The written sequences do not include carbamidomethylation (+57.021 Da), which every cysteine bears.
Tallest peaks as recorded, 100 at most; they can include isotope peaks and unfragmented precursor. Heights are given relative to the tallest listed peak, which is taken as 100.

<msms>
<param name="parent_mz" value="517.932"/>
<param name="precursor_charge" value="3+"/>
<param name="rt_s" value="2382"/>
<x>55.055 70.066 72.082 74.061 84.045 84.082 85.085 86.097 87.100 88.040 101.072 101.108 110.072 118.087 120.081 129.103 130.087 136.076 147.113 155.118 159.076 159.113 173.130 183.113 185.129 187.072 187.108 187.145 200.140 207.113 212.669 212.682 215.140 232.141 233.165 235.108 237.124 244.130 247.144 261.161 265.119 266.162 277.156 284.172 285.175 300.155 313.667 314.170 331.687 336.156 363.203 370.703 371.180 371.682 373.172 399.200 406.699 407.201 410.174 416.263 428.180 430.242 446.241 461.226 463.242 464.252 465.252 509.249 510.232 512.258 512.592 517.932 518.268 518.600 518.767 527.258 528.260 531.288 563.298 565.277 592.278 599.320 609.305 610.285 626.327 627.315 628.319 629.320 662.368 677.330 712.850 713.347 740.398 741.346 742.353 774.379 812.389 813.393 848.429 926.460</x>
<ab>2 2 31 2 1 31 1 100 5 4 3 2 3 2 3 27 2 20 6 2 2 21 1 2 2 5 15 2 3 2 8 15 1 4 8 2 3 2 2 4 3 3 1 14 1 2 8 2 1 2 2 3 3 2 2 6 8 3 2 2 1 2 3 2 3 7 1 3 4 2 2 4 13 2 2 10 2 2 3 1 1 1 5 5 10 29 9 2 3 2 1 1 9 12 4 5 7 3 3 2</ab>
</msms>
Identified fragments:
72.08,V immonium
74.06,y1 2+
84.05,Q-NH3 immonium
84.08,K-NH3 immonium
85.09,K-NH3 immonium isotope
86.10,L/I immonium
87.10,L/I immonium isotope
88.04,D immonium
101.07,Q immonium
101.11,a1
110.07,H immonium
129.10,y1-H2O
130.09,y1-NH3
136.08,Y immonium
147.11,y1
159.08,int. AD-CO
183.11,b2-NH3
185.13,int. LA
187.07,int. AD
200.14,b2
207.11,int. AY-CO
235.11,int. AY
237.12,int. YT-CO
265.12,int. YT
266.16,y2-H2O
277.16,int. YL
284.17,y2
285.18,y2 isotope
300.16,int. LAD
313.67,y5 2+
314.17,y5 2+ isotope
336.16,int. AYT
363.20,b3
370.70,b6 2+
371.18,y6 2+
371.68,y6 2+ isotope
399.20,y3
406.70,y7 2+
407.20,y7 2+ isotope
410.17,int. YTY-H2O
428.18,int. YTY
446.24,b4-H2O
463.24,y8 2+
464.25,b4
465.25,b4 isotope
509.25,y4-H2O
510.23,y4-NH3
512.26,precursor-NH3 3+
512.59,precursor-NH3 3+ isotope
517.93,precursor 3+
527.26,y4
528.26,y4 isotope
599.32,a5
609.31,b5-H2O
610.29,b5-NH3
626.33,y5
627.32,b5
628.32,b5 isotope
629.32,b5 2nd isotope
740.40,b6
812.39,y7
813.39,y7 isotope
926.46,b8
Proposed sequence: KAYTYLADVQDHK 0.99
Mods: none
Formula: C70H106N18O22
Monoisotopic mass: 1550.7729 Da
Explained intensity: 73%
Bonds covered: 11 of 12
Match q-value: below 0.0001
Protein match: Large subunit ribosomal protein L22 (CNAG_06447, J9VZ02)
Location: 46-58
Protein's organism: Cryptococcus neoformans
Observed mass: 1550.774 Da

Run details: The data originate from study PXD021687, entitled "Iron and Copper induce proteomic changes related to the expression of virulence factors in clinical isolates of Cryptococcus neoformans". Material from Cryptococcus neoformans VNI was analysed. Recorded for this sample: strain: clinical isolate 2807 (VNI); material: cytoplasmic protein extract of yeast cells; medium: minimal medium. Digestion protease: trypsin. These spectra were measured on Q Exactive HF.